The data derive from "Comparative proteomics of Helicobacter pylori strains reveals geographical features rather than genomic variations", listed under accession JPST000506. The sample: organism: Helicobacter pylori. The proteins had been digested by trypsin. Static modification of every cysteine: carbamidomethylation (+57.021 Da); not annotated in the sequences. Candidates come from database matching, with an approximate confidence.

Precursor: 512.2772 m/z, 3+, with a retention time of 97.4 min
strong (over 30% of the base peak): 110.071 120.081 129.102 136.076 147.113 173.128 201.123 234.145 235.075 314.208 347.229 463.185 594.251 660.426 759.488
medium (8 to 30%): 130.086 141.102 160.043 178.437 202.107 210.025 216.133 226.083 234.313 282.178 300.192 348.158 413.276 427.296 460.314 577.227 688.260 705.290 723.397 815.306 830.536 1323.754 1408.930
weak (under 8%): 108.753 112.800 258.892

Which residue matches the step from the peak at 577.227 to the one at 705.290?
Taking the difference yields 128.063, in agreement with glutamine (Q), residue mass 128.059.

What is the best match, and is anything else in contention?
M(+15.99)SLDNQAVSILISK (prob. 99%)

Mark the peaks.
660.43 y6 | 201.12 int SL | 234.15 y2 | 129.10 y1-18 | 314.21 int SIL | 147.11 y1 | 463.19 b4 | 347.23 y3 | 759.49 y7 | 173.13 int SL-28 | 235.08 b2 | 130.09 y1-17 | 348.16 b3 | 705.29 b6 | 577.23 b5 | 460.31 y4 | 688.26 b6-17 | 413.28 int VSIL | 300.19 int VSI | 830.54 y8 | 282.18 int VSI-18 | 216.13 y2-18

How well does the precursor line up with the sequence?
m/z (calc) = 512.2764; error = +1.6 ppm.

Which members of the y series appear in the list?
y1, y2, y3, y4, y6, y7 and y8.

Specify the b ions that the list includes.
b2, b3, b4, b5 and b6.

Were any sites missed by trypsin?
There are none.